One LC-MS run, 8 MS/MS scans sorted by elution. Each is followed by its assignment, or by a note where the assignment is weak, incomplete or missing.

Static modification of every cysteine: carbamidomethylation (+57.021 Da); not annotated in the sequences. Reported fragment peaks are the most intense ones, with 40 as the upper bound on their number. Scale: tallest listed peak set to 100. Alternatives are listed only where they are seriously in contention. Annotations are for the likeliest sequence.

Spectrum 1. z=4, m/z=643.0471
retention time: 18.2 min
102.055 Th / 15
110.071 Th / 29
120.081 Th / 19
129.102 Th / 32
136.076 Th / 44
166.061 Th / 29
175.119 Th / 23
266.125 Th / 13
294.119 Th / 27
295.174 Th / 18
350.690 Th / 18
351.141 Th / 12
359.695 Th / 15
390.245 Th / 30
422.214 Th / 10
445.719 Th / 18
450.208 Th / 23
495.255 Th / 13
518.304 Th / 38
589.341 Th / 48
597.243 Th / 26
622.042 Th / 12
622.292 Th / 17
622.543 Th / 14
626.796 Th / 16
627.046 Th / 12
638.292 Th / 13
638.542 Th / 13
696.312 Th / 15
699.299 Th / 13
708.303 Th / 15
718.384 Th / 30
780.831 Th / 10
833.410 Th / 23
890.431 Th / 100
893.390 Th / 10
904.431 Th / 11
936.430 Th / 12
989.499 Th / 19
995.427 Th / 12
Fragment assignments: none
Match: unassigned

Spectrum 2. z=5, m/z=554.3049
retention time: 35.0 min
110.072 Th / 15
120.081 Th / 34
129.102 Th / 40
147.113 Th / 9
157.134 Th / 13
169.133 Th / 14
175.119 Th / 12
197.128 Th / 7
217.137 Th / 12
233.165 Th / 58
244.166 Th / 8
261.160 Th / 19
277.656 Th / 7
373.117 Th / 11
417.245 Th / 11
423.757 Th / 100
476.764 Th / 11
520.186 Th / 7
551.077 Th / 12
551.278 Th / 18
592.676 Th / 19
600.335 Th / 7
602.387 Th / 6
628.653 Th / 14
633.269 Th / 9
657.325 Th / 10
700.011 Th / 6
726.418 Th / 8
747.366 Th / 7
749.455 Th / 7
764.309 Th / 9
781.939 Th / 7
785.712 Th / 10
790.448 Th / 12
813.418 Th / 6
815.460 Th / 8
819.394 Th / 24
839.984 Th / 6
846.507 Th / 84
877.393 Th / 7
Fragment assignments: 110.072 (imm. H), 120.081 (imm. F), 129.102 (y1-H2O), 147.113 (y1), 217.137 (a2), 373.117 (internal PCD), 520.186 (internal PCDF), 592.676 (y15+++), 633.269 (internal PCDFL), 726.418 (y12++), 764.309 (b6), 781.939 (y13-NH3++), 790.448 (y13++), 839.984 (y14++), 877.393 (b7)
Match: MIPCDFLIPVQTQHPIRKGLHHK isolated at M+2 (high)
Modified residues: only the fixed ones
Bond coverage: 7 of 22

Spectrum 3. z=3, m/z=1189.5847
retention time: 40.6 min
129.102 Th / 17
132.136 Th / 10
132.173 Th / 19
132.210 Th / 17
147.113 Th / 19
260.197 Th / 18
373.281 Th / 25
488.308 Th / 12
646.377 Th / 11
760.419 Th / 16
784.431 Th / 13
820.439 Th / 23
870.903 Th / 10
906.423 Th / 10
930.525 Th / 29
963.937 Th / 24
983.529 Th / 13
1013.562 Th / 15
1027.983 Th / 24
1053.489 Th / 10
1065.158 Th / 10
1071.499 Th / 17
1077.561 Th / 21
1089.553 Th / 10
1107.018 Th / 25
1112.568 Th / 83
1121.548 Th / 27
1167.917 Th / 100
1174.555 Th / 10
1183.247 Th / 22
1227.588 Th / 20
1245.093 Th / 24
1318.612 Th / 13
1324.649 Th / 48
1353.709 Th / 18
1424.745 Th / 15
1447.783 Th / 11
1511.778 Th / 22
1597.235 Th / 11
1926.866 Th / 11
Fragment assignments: 129.102 (y1-H2O), 147.113 (y1), 260.197 (y2), 870.903 (b15++)
Match: HVM[Oxidation]AKHSSVYPTQEELEAVQN[Deamidated]MVSHTERALK (low); alternatively HVM[Oxidation]AKHSSVYPTQEELEAVQ[Deamidated]NMVSHTERALK (very low)

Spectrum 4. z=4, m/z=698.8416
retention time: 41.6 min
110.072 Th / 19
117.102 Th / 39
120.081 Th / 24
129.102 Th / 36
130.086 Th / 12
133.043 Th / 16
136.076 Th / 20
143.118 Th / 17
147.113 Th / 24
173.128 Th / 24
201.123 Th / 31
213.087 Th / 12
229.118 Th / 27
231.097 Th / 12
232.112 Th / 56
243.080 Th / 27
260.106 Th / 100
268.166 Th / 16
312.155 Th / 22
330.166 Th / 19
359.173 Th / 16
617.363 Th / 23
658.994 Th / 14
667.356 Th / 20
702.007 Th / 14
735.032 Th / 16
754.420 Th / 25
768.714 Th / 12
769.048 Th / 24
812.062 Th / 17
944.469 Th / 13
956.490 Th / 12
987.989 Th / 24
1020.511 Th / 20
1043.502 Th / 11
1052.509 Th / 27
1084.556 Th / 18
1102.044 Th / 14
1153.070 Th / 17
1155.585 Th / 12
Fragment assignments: 110.072 (imm. H), 129.102 (y1-H2O), 130.086 (y1-NH3), 133.043 (imm. C(cam)), 147.113 (y1), 173.128 (internal TV-CO), 201.123 (internal TV), 213.087 (internal ET-H2O), 229.118 (internal VE), 231.097 (internal ET), 232.112 (a2), 260.106 (b2), 312.155 (internal VET-H2O), 330.166 (internal VET), 359.173 (b3), 617.363 (y6), 658.994 (y19+++), 702.007 (y20+++), 735.032 (y21+++), 754.420 (y7), 768.714 (y22+++), 769.048 (y22+++ iso1), 944.469 (y18++), 987.989 (y19++), 1020.511 (y20-CH4SO++), 1043.502 (y20-H2O++), 1052.509 (y20++), 1084.556 (y10), 1102.044 (y21++), 1155.585 (y11)
Match: VCVETVESGAM[Oxidation]TKDLAGCIHGLSNVK isolated at M+1 (high)
Modified residues: oxidation on M11
Bond coverage: 12 of 25

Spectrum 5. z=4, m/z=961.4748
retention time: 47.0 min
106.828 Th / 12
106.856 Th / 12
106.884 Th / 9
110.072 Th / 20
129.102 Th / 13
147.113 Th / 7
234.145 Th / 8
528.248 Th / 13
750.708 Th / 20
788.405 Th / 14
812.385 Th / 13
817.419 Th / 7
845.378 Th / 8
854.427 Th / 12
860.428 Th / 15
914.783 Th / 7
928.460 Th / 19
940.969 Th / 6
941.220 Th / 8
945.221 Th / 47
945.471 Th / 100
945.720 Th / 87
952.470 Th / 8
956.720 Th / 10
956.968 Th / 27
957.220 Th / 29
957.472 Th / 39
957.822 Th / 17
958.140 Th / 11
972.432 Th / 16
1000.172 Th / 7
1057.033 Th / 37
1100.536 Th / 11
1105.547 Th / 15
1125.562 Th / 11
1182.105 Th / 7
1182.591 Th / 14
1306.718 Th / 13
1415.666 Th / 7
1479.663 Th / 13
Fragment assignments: 110.072 (imm. H), 129.102 (y1-H2O), 147.113 (y1), 234.145 (y2), 528.248 (y4), 750.708 (b19+++), 788.405 (b20+++), 817.419 (b21+++), 845.378 (b7), 860.428 (b22+++), 914.783 (b23+++), 945.221 (prec-CH4SO++++), 945.471 (prec-CH4SO++++ iso1), 945.720 (prec-CH4SO++++ iso2), 956.720 (prec-H2O++++), 956.968 (prec-NH3++++), 957.220 (prec-NH3++++ iso1), 957.472 (prec-NH3++++ iso2), 972.432 (y8), 1057.033 (b18++), 1100.536 (y9), 1105.547 (b28+++), 1125.562 (b19++), 1182.105 (b20++), 1415.666 (y12-CH4SO), 1479.663 (y12)
Match: IMAEREDEELLRPVTTTQHLSEYKSELDFM[Oxidation]SK isolated at M+1 (high)
Modified residues: oxidation on M30
Bond coverage: 11 of 31

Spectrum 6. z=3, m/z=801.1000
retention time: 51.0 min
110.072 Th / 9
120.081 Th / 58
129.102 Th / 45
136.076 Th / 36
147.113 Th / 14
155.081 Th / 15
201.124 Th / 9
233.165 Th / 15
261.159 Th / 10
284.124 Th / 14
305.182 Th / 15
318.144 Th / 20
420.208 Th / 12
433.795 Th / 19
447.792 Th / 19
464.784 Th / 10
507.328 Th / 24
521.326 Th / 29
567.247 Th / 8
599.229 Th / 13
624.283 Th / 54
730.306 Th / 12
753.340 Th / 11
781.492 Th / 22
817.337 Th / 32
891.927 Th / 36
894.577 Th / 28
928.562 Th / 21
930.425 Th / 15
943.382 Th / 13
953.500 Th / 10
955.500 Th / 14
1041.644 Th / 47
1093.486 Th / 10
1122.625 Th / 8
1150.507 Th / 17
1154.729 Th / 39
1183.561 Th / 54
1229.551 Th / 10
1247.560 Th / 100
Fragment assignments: 120.081 (imm. F), 129.102 (y1-H2O), 136.076 (imm. Y), 147.113 (y1), 155.081 (internal PG), 201.124 (internal LS), 233.165 (internal IF-CO), 261.159 (internal IF), 284.124 (y5++), 305.182 (y3), 318.144 (internal PGY), 420.208 (y4), 447.792 (b9++), 521.326 (b10++), 567.247 (y5), 624.283 (y11++), 730.306 (y6), 753.340 (y7-CH4SO), 781.492 (b8), 817.337 (y7), 894.577 (b9), 930.425 (y8), 1041.644 (b10), 1093.486 (y9), 1150.507 (y10), 1154.729 (b11), 1183.561 (y11-CH4SO), 1229.551 (y11-H2O), 1247.560 (y11)
Match: LKGKSPGIIFIPGYLSYM[Oxidation]N[Deamidated]GTK (very high)
Modified residues: oxidation on M18 and deamidation on N19
Bond coverage: 13 of 21

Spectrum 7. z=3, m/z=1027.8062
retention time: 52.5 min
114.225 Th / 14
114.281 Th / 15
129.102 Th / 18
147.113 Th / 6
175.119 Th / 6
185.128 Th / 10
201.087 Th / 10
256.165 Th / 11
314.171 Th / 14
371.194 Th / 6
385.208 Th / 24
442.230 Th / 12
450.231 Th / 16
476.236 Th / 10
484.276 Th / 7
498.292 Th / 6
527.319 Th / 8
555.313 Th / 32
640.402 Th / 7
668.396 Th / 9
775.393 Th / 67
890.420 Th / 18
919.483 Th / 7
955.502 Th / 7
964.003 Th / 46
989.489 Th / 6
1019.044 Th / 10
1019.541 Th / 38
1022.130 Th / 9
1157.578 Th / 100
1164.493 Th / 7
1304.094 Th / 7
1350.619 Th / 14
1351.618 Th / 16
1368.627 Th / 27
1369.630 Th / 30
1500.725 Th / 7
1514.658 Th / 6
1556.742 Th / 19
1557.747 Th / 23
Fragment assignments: 129.102 (y1-H2O), 147.113 (y1), 476.236 (y4), 1022.130 (prec-NH3+++), 1164.493 (y9)
Match: KMESDLTQLQSEVEEAVQECRN[Deamidated]AEEK (low); alternatively KMESDLTQLQSEVEEAVQ[Deamidated]ECRNAEEK (very low)

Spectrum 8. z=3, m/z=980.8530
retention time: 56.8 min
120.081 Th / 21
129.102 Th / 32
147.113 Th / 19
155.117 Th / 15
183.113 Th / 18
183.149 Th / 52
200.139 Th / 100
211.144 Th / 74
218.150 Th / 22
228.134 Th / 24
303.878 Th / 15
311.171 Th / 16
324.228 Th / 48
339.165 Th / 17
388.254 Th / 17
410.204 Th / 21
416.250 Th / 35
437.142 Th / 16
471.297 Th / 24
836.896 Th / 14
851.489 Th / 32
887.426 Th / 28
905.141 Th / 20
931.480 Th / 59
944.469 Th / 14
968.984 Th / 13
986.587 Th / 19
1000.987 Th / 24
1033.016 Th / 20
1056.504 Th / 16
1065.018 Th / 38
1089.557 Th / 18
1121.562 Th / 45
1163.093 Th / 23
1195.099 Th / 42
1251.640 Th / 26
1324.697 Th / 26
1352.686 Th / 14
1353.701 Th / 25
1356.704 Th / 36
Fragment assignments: 120.081 (imm. F), 129.102 (y1-H2O), 147.113 (y1), 183.149 (internal IP-CO), 200.139 (a2), 211.144 (internal IP), 218.150 (y2), 228.134 (b2), 324.228 (internal IPL), 388.254 (y4), 471.297 (internal PLLF), 836.896 (y15++), 887.426 (y16++), 968.984 (y18-CH4SO++), 1000.987 (y18++), 1033.016 (y19-CH4SO++), 1056.504 (y19-NH3++), 1065.018 (y19++), 1089.557 (y20-CH4SO++), 1121.562 (y20++), 1163.093 (y21-CH4SO++), 1195.099 (y21++), 1251.640 (y22++), 1352.686 (b24-H2O++), 1356.704 (y24++)
Match: NIPLLFLQNITGFM[Oxidation]VGREYEAEGIAK isolated at M+1 (high)
Modified residues: oxidation on M14
Bond coverage: 11 of 25

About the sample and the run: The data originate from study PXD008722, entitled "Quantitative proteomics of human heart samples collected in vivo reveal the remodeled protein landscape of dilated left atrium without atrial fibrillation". The sample is from Homo sapiens. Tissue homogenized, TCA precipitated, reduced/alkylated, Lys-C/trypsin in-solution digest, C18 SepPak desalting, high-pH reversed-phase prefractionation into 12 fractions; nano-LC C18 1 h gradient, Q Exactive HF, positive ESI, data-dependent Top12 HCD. Recorded for this sample: material: right atrium biopsy; clinical group: mitral valve regurgitation; fraction: 7. Cleavage enzyme: trypsin. The fragments were produced by HCD.